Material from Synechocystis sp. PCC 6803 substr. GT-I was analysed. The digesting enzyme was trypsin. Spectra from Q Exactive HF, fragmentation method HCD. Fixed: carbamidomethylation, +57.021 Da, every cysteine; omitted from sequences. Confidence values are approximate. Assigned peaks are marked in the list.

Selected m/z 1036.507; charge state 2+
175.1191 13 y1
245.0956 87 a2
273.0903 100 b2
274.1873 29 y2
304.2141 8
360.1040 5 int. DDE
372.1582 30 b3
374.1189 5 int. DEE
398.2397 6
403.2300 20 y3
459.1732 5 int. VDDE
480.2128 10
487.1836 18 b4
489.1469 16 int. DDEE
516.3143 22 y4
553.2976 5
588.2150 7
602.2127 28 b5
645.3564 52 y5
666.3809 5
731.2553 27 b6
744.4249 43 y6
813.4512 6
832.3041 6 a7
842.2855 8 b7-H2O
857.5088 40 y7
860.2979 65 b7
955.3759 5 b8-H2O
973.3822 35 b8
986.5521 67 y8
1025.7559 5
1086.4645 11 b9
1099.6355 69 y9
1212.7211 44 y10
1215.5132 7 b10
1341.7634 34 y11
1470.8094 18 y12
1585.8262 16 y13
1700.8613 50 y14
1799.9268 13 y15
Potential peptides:
1) [+26.0157]-DMVDDEELLELVELEVR, probability 85%
Matched intensity: 95% | Bond coverage: 15 of 16 | Protein: Elongation factor Tu (tuf, P74227) | Taxon: Synechocystis sp. | Measured neutral mass: 2070.999 Da | Residues whose order the peaks leave open: D1-M2